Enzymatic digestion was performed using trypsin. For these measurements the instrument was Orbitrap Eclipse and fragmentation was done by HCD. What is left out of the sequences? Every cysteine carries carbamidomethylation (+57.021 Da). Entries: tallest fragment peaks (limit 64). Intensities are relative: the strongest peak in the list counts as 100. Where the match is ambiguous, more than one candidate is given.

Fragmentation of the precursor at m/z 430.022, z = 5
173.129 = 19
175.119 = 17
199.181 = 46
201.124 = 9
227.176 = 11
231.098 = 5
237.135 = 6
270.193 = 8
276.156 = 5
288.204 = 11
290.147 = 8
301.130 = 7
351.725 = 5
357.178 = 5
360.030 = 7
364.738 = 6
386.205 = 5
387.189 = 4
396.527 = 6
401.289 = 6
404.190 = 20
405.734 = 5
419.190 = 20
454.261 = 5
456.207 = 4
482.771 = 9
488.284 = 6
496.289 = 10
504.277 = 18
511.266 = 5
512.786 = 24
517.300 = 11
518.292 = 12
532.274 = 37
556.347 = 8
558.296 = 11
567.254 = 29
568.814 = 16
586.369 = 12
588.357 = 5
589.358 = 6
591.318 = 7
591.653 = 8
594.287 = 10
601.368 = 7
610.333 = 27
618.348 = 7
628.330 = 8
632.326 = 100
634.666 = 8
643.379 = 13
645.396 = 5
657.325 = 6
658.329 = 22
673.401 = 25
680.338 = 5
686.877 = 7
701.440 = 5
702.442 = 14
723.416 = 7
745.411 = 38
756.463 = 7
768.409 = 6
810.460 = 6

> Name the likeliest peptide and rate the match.
SGTEVHYHVTAGPHSGQLLR
How sure: very strong, 99%

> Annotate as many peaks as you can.
y1+ at 175.12 | y2+ at 288.20 | y3+ at 401.29 | y5+ at 586.37 | y6+ at 673.40 | y7+ at 810.46 | y7++ at 405.73 | y8++ at 454.26 | y9++ at 482.77 | y10++ at 518.29 | y11++ at 568.81 | y12++ at 618.35 | y13++ at 686.88 | y14++ at 768.41 | y15+++ at 558.30 | y16+++ at 591.32 | b8++ at 456.21 | internal-SGQL at 386.21 | internal-GTEV at 387.19 | y16+++ isotope at 591.65
Probable second peptide in the scan: RLPENLYNDR [z=3] - b2+ at 270.19 | y2+ at 290.15 | y3+ at 404.19 | b4+ at 496.29 | y4+ at 567.25 | b5+ at 610.33 | y5+ at 680.34 | b6+ at 723.42